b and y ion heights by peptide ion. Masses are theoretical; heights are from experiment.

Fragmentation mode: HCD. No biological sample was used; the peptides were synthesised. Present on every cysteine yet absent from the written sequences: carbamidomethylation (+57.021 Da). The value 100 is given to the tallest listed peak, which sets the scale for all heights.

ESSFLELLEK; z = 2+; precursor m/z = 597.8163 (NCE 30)
147.11	35	y1
217.08	11	b2
276.16	25	y2
389.24	25	y3
502.32	40	y4
631.37	88	y5
744.45	100	y6
891.52	32	y7
978.55	41	y8

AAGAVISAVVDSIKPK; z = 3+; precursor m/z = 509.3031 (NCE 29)
143.08	57	b2
147.11	2	y1
200.10	37	b3
244.17	31	y2
271.14	24	b4
286.69	2	y5(2+)
344.21	2	y6(2+)
370.21	10	b5
372.26	14	y3
393.74	7	y7(2+)
443.27	7	y8(2+)
478.79	8	y9(2+)
483.29	3	b6
485.34	4	y4
522.31	36	y10(2+)
572.38	18	y5
578.85	62	y11(2+)
628.38	37	y12(2+)
641.36	4	b8
663.90	11	y13(2+)
687.40	39	y6
692.41	100	y14(2+)
727.93	18	y15(2+)
740.43	2	b9
786.47	45	y7
885.54	23	y8
956.58	18	y9
1043.61	47	y10
1156.69	12	y11
1255.76	1	y12

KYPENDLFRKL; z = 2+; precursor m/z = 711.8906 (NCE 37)
260.20	3	y2
292.17	10	b2
416.30	5	y3
453.26	2	y7(2+)
517.79	2	y8(2+)
563.37	11	y4
566.31	29	y9(2+)
647.84	3	y10(2+)
676.45	29	y5
791.48	10	y6
905.52	36	y7
1034.56	26	y8
1131.62	100	y9
1294.68	13	y10

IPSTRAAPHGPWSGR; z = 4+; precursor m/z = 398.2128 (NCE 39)
175.12	37	y1
211.14	6	b2
232.14	10	y2
301.66	16	y5(2+)
319.17	39	y3
398.70	4	y7(2+)
447.22	4	y8(2+)
492.92	4	y14(3+)
505.25	66	y4
602.30	62	y5
659.33	100	y6
690.35	11	y13(2+)
697.40	3	b7
796.38	15	y7
893.44	11	y8

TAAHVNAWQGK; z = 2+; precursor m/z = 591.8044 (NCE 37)
147.11	31	y1
173.09	72	b2
204.13	100	y2
244.13	8	b3
332.19	45	y3
333.17	10	b7(2+)
381.19	87	b4
426.21	7	b8(2+)
470.24	63	y8(2+)
480.26	42	b5
505.76	16	y9(2+)
518.27	26	y4
541.28	7	y10(2+)
589.31	23	y5
594.30	27	b6
665.34	76	b7
703.35	63	y6
802.42	65	y7
851.42	21	b8
939.48	17	y8
979.47	7	b9
1010.52	10	y9

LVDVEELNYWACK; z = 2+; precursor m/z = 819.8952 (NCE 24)
147.11	11	y1
213.16	61	b2
307.14	32	y2
328.19	100	b3
378.18	48	y3
421.19	1	y6(2+)
427.26	22	b4
477.73	1	y7(2+)
542.25	1	y8(2+)
556.30	15	b5
564.26	42	y4
606.77	2	y9(2+)
656.31	3	y10(2+)
685.34	18	b6
713.82	3	y11(2+)
727.32	28	y5
763.35	3	y12(2+)
798.42	10	b7
841.37	56	y6
912.47	4	b8
954.45	39	y7
1075.53	9	b9
1083.49	49	y8
1212.54	79	y9
1261.61	4	b10
1311.60	22	y10
1332.65	2	b11
1426.63	79	y11
1492.68	1	b12
1525.70	3	y12

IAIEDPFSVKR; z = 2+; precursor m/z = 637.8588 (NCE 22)
175.12	8	y1
185.13	32	b2
298.21	17	b3
303.21	4	y2
367.22	5	y6(2+)
402.28	2	y3
424.73	4	y7(2+)
427.26	13	b4
489.26	10	y8(2+)
489.31	1	y4
542.28	46	b5
545.80	100	y9(2+)
581.32	42	y10(2+)
733.44	86	y6
786.40	2	b7
848.46	30	y7
972.50	2	b9
977.51	36	y8
1090.59	18	y9
1100.60	2	b10
1161.63	5	y10

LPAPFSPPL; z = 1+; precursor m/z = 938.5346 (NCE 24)
326.21	78	y3
413.24	13	y4
526.30	13	b5
613.33	100	b6
657.36	86	y6
710.39	16	b7
728.40	18	y7
825.45	11	y8

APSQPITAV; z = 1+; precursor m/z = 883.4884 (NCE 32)
118.09	1	y1
169.10	22	b2
189.12	2	y2
256.13	12	b3
290.17	29	y3
384.19	90	b4
403.26	3	y4
481.24	16	b5
500.31	100	y5
594.32	29	b6
628.37	4	y6
695.37	13	b7
715.40	1	y7
766.41	9	b8
812.45	4	y8